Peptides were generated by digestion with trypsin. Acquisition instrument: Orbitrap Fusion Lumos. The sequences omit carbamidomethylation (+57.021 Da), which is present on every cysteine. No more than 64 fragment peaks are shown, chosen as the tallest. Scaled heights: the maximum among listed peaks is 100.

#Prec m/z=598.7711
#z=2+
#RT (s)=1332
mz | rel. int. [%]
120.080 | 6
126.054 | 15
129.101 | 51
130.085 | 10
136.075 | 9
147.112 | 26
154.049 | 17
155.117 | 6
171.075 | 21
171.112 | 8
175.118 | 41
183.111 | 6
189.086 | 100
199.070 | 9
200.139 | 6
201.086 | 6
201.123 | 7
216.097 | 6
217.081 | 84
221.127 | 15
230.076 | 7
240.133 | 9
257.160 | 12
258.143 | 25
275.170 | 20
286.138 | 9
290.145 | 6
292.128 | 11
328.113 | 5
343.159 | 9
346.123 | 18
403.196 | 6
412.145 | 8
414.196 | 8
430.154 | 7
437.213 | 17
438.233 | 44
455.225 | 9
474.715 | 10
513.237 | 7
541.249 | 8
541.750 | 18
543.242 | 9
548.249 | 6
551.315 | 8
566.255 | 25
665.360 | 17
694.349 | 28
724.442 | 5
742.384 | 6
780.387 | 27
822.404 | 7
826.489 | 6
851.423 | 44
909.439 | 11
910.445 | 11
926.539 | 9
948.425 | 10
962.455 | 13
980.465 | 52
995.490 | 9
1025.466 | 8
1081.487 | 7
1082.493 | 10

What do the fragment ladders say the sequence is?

Precursor record: m/z 598.7711 | charge 2+ | neutral mass 1195.528 Da.

We read the y series from the C-terminus, starting from water plus a proton (19.018):
y1 147.112: +128.094 = K
y2 275.170: +128.058 = Q
y3 438.233: +163.063 = Y
y4 551.315: +113.082 = L/I
y5 665.360: +114.045 = N
y6 780.387: +115.027 = D
y7 851.423: +71.036 = A
y8 980.465: +129.042 = E
MH+ exceeds the last y ion by 216.07, corresponding to a gap that could be D + T, or E + S

The b ladder begins at 1.007 (a proton) and is read from the N-terminus:
b2 217.081: +216.074 = a gap that could be D + T, or E + S
b3 346.123: +129.042 = E

The steps fix [gap 216.074]EADNLYQK, where a mass stands for residues that they leave open. L = Leu or Ile.

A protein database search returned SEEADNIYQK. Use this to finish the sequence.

- SE: calculated 216.075, observed 216.074
Whole peptide: calculated 1195.536 Da, measured 1195.528.

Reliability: 0.99
Matched peaks:
mz,ion
189.086,a2+
217.081,b2+
980.465,y8+
129.101,y1-H2O+
851.423,y7+
438.233,y3+
780.387,y6+
147.112,y1+
258.143,y2-NH3+
275.170,y2+
346.123,b3+
665.360,y5+
962.455,y8-H2O+
257.160,y2-H2O+
292.128,internal-YQ
130.085,y1-NH3+
136.075,imm. Y
343.159,internal-DNI
199.070,b2-H2O+
551.315,y4+
414.196,internal-ADNI
430.154,internal-EADN
230.076,internal-DN
201.086,internal-EA
328.113,b3-H2O+